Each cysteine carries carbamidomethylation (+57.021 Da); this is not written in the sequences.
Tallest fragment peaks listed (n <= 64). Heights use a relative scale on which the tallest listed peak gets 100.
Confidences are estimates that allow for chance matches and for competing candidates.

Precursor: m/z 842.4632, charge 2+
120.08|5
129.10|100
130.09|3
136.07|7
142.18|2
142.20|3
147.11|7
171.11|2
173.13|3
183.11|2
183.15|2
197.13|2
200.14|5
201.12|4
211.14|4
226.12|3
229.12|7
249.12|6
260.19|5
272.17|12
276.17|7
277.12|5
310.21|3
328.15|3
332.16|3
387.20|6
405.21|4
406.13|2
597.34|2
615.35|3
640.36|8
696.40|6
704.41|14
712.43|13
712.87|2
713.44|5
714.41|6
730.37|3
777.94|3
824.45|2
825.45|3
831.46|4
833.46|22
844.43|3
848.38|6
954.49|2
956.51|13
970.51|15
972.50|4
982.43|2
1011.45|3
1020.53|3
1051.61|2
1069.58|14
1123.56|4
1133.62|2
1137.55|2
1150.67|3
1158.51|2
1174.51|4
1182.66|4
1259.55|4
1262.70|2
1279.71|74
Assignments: y1+ = 147.11, y2+ = 260.19, y6+ = 712.43, y8+ = 970.51, y9+ = 1069.58, y10+ = 1182.66, y11+ = 1279.71, y11++ = 640.36, y12++ = 704.41, y13++ = 777.94, b2+ = 277.12, b3+ = 405.21, b5+ = 615.35, b6+ = 714.41, b8+ = 972.50, b12++ = 712.87, y1-H2O+ = 129.10, y1-NH3+ = 130.09, y7-NH3+ = 824.45, y11-NH3+ = 1262.70, b3-H2O+ = 387.20, b5-H2O+ = 597.34, b6-H2O+ = 696.40, b7-H2O+ = 825.45, b8-H2O+ = 954.49, a2+ = 249.12, prec-H2O++ = 833.46, internal PL-CO = 183.15, internal VE-CO = 201.12, internal PL = 211.14, internal PQ = 226.12, internal VE = 229.12, internal FK = 276.17, internal PLV = 310.21, imm F = 120.08
Potential peptides:
1) EFKPLVEEPQNLIK - secure, 99%
PTMs: none; Theoretical neutral mass: 1682.9243 Da; Precursor mass error: -7.4 ppm; Explained intensity: 77%; Cleavages seen: 9 of 13; Taxon: Homo sapiens; Specificity: one end was not made by the enzyme; Residues whose order the peaks leave open: P9-L12

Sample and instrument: In terms of species, the sample is from Homo sapiens. Conditions of this sample: material: tracheal aspirate; clinical group: intubated premature infant with lung injury. For digestion, trypsin was used. Instrument: Q Exactive (fragmentation by HCD).